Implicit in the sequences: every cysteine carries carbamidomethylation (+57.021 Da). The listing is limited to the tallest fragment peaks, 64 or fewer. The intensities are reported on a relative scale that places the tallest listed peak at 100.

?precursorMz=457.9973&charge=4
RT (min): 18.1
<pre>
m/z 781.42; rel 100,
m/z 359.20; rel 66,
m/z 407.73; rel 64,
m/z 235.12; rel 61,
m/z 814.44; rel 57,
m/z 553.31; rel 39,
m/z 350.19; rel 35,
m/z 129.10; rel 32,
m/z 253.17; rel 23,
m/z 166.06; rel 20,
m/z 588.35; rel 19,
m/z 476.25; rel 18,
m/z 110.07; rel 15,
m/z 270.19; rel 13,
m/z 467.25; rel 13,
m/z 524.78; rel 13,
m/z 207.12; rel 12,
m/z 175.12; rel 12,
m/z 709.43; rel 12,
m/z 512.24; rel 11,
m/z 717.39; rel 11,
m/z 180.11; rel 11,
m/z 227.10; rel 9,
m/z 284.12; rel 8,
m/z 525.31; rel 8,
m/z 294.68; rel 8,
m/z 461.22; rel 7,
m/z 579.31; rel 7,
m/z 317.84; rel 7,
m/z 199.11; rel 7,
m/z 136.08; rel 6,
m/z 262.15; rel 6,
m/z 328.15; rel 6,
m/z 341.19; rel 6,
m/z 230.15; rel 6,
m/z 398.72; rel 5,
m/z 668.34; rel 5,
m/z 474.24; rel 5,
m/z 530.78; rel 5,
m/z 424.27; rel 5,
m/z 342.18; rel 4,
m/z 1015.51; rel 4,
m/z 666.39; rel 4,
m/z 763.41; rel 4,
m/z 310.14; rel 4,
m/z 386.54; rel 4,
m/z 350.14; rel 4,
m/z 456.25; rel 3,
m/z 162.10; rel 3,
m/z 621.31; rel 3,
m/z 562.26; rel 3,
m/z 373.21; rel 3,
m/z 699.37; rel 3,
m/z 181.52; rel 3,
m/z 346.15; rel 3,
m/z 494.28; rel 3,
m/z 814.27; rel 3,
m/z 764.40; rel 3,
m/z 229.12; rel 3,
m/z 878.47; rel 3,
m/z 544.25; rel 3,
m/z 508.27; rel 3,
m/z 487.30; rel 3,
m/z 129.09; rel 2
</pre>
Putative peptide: LRPGEIDPHPETKPSR (very high, 99%)
Mods: none; Monoisotopic mass: 1827.9591 Da; Cleavages seen: 13 of 15; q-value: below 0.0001; Protein match: Myb family DNA-binding domain-containing protein (TGME49_275480, S8GDA5); Protein positions: 146-161; Species: Toxoplasma gondii
Matched peaks:
* 175.12 = y(1) +R
* 262.15 = y(2) +S
* 359.20 = y(3) +P
* 180.11 = y(3)²⁺
* 487.30 = y(4) +K
* 588.35 = y(5) +T
* 294.68 = y(5)²⁺
* 717.39 = y(6) +E
* 814.44 = y(7) +P
* 407.73 = y(7)²⁺
* 476.25 = y(8)²⁺ +H
* 317.84 = y(8)³⁺
* 524.78 = y(9)²⁺ +P
* 350.19 = y(9)³⁺
* 270.19 = b(2) +LR
* 424.27 = b(4) +PG
* 553.31 = b(5) +E
* 666.39 = b(6) +I
* 781.42 = b(7) +D
* 878.47 = b(8) +P
* 508.27 = b(9)²⁺ +H
* 341.19 = y(3)-H2O
* 342.18 = y(3)-NH3
* 699.37 = y(6)-H2O
* 398.72 = y(7)-H2O²⁺
* 467.25 = y(8)-H2O²⁺
* 253.17 = b(2)-NH3
* 763.41 = b(7)-H2O
* 764.40 = b(7)-NH3
* 199.11 = PE-CO internal
* 207.12 = PH-CO internal
* 227.10 = PE internal
* 229.12 = ID internal
* 230.15 = TK internal
* 235.12 = PH internal
* 284.12 = PGE internal
* 310.14 = PET-H2O internal
* 328.15 = PET internal
* 456.25 = PETK internal
* 461.22 = PHPE internal
* 512.24 = PGEID internal
* 562.26 = PHPET internal
* 110.07 = immonium H

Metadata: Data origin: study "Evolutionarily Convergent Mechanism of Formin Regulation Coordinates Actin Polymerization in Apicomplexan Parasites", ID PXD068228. Sample organism: Toxoplasma gondii ME49. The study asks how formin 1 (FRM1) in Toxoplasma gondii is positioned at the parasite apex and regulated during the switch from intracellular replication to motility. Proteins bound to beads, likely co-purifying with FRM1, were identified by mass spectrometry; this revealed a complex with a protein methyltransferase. The sample: strain: ME49; extract: in-gel tryptic digest. Digestion enzyme: trypsin. The peptides were measured on Orbitrap Eclipse.